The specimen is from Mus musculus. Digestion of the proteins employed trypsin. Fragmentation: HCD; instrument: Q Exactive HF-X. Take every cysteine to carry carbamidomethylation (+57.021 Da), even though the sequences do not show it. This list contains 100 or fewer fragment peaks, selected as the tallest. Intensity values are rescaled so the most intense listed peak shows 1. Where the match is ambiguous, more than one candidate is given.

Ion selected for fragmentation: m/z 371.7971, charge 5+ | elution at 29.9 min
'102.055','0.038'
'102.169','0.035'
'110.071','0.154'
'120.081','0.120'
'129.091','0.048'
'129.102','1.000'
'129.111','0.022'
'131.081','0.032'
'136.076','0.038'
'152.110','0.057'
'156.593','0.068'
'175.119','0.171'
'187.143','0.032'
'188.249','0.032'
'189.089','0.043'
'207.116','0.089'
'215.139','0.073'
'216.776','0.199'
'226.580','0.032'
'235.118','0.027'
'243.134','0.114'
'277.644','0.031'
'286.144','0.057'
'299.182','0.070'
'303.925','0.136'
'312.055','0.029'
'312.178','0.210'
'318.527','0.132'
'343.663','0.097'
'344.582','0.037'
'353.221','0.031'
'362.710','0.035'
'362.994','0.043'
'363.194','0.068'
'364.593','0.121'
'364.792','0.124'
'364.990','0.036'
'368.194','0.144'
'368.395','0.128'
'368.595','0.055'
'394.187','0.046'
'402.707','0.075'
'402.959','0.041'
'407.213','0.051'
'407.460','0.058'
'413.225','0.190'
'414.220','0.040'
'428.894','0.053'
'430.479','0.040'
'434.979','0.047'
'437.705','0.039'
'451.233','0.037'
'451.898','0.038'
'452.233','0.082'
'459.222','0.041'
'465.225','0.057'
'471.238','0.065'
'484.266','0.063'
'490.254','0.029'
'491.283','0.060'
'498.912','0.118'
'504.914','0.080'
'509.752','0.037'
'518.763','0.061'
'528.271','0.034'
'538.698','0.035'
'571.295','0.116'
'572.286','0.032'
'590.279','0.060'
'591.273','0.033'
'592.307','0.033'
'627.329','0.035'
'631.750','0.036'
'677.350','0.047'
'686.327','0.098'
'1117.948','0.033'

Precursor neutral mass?
1853.949 Da; that is (m/z − 1.00728) times 5.

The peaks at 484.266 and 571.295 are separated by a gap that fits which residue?
Taking the difference yields 87.029, in agreement with serine (S), residue mass 87.032.

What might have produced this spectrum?
- TKLTFRPHSTDSATHR [0.98]

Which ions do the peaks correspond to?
[(312.178, "y2"), (413.225, "y3"), (175.119, "y1"), (110.071, "imm(H)"), (368.194, "parent-H2O⁵⁺"), (368.395, "parent-NH3⁵⁺"), (120.081, "imm(F)"), (571.295, "y5"), (686.327, "y6"), (343.663, "y6²⁺"), (207.116, "y3²⁺"), (504.914, "y13³⁺"), (156.593, "y2²⁺"), (471.238, "y12³⁺"), (484.266, "y4"), (491.283, "b8²⁺"), (368.595, "parent-NH3⁵⁺ M+1"), (428.894, "b11³⁺"), (677.350, "b12-H2O²⁺"), (394.187, "y7²⁺"), (437.705, "y8²⁺")]

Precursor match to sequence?
The computed m/z is 371.7972; the error is therefore -0.3 ppm.